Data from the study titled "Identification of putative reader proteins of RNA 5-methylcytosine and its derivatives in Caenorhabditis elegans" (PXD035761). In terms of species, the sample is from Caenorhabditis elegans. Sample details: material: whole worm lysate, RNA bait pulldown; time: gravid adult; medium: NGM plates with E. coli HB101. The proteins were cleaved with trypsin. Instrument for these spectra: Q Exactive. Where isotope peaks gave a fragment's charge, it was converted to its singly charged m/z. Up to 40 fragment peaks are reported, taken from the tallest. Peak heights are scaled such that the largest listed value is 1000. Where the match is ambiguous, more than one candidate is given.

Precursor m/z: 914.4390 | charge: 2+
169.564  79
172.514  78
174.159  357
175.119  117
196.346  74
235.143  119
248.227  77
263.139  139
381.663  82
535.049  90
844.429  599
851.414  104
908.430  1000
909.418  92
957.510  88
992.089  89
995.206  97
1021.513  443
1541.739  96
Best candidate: VYTSNNQLGGPEVM(ox)FR
Match confidence: 90%
Competing matches: -
Matched intensity: 68% | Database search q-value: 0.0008 | Protein match: Acetyl-CoA carboxylase (pod-2, H2L0M0) | Protein positions: 1728-1743 | Protein's organism: Caenorhabditis elegans
Peaks accounted for: y1+ = 175.119, y7+ = 851.414, y8+ = 908.430, y9+ = 1021.513, b2+ = 263.139, y8-CH4SO+ = 844.429, y9-CH4SO+ = 957.510, a2+ = 235.143